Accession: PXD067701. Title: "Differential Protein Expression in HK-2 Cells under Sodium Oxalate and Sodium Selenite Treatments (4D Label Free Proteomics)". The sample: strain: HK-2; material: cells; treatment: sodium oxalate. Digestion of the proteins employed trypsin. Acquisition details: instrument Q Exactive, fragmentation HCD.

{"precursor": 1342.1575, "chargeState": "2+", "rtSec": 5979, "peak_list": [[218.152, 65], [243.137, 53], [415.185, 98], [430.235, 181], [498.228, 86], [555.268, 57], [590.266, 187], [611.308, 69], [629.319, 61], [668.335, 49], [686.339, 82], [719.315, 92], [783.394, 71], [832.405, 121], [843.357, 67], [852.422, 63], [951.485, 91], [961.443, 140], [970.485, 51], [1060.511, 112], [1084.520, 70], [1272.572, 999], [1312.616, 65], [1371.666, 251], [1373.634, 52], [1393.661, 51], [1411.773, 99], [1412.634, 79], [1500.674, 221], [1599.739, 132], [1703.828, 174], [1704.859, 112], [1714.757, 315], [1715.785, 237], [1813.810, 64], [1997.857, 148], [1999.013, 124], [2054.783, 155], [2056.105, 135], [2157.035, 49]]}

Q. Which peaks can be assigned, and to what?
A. {"218.15": "y2", "243.14": "b2", "415.19": "b4", "430.24": "y4", "590.27": "y5", "611.31": "b6-H2O", "629.32": "b6", "668.34": "b7-H2O", "686.34": "b7", "719.32": "y6", "783.39": "b8", "832.41": "y7", "852.42": "b9-H2O", "951.49": "b10-H2O", "961.44": "y8", "1060.51": "y9", "1084.52": "b11", "1272.57": "y11", "1312.62": "b13", "1371.67": "y12", "1393.66": "b14-H2O", "1500.67": "y13", "1599.74": "y14", "1704.86": "b17-H2O", "1714.76": "y15"}

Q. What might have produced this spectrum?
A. LEGDLTGPSVDVEVPDVELEC(+57.02)PDAK (prob. 0.99)

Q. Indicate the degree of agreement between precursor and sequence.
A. The error is +15.7 ppm relative to the theoretical m/z of 1342.1364.

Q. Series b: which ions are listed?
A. b2, b4, b6, b7, b8, b11 and b13.

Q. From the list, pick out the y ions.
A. y2, y4, y5, y6, y7, y8, y9, y11, y12, y13, y14 and y15.